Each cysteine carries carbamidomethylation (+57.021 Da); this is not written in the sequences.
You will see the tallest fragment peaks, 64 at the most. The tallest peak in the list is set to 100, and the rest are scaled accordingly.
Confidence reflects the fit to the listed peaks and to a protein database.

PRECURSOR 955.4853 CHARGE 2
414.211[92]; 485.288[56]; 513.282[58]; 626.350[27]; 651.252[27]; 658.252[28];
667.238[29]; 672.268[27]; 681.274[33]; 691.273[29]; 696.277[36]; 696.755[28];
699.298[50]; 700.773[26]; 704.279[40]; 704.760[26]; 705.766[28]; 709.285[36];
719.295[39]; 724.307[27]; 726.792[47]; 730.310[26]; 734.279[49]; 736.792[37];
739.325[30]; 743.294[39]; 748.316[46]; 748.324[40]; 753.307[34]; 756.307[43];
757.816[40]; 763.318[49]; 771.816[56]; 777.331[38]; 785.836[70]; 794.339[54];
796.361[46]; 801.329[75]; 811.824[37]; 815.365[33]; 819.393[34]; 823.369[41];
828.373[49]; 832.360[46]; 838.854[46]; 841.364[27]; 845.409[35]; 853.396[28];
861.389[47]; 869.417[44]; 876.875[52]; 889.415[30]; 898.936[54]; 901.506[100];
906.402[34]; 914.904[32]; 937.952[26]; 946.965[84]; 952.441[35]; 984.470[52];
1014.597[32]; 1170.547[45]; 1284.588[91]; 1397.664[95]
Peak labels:
m/z 1397.664: y11
m/z 414.211: b3
m/z 1284.588: y10
m/z 946.965: p-NH3 2+
m/z 513.282: b4
m/z 485.288: a4
m/z 898.936: y14 2+
m/z 984.470: y8
m/z 1170.547: y9
Peptide candidates:
1. IWNVLNWDVAEEFFK - 0.85
Elemental formula: C93H128N20O24; Monoisotopic mass: 1908.9410 Da; Mass error: +7.9 ppm; Explained intensity: 23%; Cleavages seen: 6 of 14; Stretches of unproven order: W2-N3, D8-K15

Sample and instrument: The digestion used trypsin.